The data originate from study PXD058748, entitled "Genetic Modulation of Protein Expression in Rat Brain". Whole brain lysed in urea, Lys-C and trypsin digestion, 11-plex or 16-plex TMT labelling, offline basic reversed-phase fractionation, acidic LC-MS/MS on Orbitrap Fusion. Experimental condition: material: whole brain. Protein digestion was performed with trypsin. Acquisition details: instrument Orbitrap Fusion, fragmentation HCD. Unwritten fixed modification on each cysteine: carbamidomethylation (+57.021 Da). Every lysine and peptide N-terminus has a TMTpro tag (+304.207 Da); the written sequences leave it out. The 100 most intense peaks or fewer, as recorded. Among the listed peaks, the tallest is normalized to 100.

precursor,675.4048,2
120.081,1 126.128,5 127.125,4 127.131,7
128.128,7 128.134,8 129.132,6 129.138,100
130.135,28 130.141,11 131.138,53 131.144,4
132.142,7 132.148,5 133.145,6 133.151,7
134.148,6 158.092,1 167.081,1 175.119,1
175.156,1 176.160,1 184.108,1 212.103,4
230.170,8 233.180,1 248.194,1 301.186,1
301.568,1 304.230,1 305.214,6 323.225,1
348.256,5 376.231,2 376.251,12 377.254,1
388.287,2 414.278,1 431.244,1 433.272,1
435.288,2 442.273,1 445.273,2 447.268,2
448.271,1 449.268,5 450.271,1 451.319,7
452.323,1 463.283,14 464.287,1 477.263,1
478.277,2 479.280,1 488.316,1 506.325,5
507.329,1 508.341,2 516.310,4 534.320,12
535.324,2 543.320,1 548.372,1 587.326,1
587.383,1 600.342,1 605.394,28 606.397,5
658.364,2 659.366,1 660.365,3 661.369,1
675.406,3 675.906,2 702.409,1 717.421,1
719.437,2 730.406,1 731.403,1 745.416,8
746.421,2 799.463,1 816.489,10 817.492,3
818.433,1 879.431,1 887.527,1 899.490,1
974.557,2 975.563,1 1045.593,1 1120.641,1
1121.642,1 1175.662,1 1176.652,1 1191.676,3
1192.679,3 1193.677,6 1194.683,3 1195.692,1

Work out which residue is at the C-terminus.
That is lysine (K).

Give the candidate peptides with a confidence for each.
ASAPNPGK
Confidence in the match: 99%
Also possible: none

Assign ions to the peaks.
reporter ion	129.138
reporter ion	131.138
reporter ion	130.135
y3	605.394
b2	463.283
b3	534.320
b1	376.251
reporter ion	130.141
y5	816.489
b5	745.416
reporter ion	128.134
reporter ion	133.151
y1	451.319
reporter ion	128.128
reporter ion	132.142
reporter ion	127.131
reporter ion	134.148
reporter ion	129.132
tag ion	305.214
reporter ion	133.145
reporter ion	126.128
reporter ion	132.148
a1	348.256
a3	506.325
y3 isotope	606.397
reporter ion	127.125
reporter ion	131.144
b3-H2O	516.310
int PN	212.103
precursor^2+	675.406
y5 isotope	817.492
precursor^2+ isotope	675.906
b3 isotope	535.324
y7	974.557
y2	508.341
b2-H2O	445.273
b5 isotope	746.421
y4	719.437
a2	435.288
b2 isotope	464.287
y6	887.527
a5	717.421
y3-H2O	587.383
b1 isotope	377.254
y1 isotope	452.323
a3 isotope	507.329
y4-NH3	702.409
y7 isotope	975.563
b7	899.490
int PN-CO	184.108
y5-NH3	799.463

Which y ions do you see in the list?
y1, y2, y3, y4, y5, y6 and y7.